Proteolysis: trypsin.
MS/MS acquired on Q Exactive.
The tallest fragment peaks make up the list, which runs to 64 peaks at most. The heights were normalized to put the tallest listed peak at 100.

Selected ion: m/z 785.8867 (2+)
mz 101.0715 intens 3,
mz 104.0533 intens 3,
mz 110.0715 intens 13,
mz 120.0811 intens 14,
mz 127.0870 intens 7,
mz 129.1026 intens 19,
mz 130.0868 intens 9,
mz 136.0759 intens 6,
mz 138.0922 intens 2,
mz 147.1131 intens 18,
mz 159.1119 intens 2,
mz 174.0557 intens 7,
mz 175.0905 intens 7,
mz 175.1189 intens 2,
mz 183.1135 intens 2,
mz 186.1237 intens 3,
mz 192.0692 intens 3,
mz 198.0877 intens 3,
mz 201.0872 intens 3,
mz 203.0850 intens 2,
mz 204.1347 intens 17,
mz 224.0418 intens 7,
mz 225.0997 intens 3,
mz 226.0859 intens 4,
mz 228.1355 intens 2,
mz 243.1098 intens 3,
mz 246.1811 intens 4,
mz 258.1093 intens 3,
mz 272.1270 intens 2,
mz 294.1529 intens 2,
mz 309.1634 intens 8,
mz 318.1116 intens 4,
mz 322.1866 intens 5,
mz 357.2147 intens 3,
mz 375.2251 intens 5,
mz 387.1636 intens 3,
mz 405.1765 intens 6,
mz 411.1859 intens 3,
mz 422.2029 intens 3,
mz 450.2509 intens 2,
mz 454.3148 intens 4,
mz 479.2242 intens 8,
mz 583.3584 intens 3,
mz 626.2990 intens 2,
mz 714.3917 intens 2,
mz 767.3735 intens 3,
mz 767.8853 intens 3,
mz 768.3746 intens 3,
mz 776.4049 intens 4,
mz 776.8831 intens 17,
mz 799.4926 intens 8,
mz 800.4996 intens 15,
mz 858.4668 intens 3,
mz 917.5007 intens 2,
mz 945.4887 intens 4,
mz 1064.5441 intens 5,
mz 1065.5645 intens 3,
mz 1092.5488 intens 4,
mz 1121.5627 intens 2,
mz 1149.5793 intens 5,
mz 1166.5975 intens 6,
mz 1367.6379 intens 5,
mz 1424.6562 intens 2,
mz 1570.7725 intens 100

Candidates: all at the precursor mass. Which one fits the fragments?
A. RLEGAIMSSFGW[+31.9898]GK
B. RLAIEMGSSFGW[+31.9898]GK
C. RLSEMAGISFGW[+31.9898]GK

Pick B, RLAIEMGSSFGW[+31.9898]GK. Matches (b and y ions) = 11 for A, 14 for B and 11 for C.

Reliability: probable
Fragment annotation: {"parent": 1570.7725, "y1-H2O": 129.1026, "y1": 147.1131, "parent-H2O²⁺": 776.8831, "y2": 204.1347, "immonium F": 120.0811, "y1-NH3": 130.0868, "y4": 479.2242, "y3-NH3": 405.1765, "b12": 1367.6379, "b11": 1149.5793, "b10": 1092.5488, "b9": 945.4887, "internal EMG": 318.1116, "b4": 454.3148, "b5": 583.3584, "y3": 422.2029, "y2-H2O": 186.1237, "immonium M": 104.0533, "b8": 858.4668, "b13": 1424.6562, "y5": 626.2990, "b6": 714.3917}